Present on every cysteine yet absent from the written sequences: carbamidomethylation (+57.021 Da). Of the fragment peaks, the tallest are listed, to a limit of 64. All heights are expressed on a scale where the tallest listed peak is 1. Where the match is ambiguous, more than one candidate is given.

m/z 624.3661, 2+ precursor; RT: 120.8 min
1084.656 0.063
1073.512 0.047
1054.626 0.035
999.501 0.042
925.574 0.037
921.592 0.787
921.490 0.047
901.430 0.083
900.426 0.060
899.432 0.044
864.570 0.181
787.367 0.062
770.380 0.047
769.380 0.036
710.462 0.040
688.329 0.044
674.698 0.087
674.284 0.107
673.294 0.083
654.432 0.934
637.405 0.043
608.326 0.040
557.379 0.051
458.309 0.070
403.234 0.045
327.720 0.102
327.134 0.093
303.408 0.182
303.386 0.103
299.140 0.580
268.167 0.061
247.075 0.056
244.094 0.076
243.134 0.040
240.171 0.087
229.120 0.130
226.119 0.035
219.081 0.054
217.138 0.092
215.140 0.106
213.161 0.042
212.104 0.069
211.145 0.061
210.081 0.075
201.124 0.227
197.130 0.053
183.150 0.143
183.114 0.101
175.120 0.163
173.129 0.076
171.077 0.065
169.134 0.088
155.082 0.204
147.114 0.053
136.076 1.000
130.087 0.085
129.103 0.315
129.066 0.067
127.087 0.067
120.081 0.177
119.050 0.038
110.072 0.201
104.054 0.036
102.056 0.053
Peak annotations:
* 175.120 = y1+ +R
* 458.309 = y4+ +GLI
* 557.379 = y5+ +V
* 654.432 = y6+ +P
* 327.720 = y6++
* 864.570 = y8+ +PI
* 921.592 = y9+ +G
* 1084.656 = y10+ +Y
* 327.134 = b2+ +YY
* 637.405 = y6-NH3+
* 299.140 = a2+
* 127.087 = internal GP-CO
* 155.082 = internal GP
* 169.134 = internal PV-CO
* 183.150 = internal PI-CO
* 197.130 = internal PV
* 211.145 = internal PI
* 268.167 = internal GPI
* 136.076 = Y immonium
Peptide call: YYGPIPVGLIR (99%)
Formula: C61H94N14O14
Intensity explained: 57%
Bond coverage: 7 of 10
Measured neutral mass: 1246.718 Da

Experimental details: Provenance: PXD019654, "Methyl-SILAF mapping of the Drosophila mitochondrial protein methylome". Organism: Drosophila melanogaster. Protease: trypsin. The peptide ions were fragmented by HCD.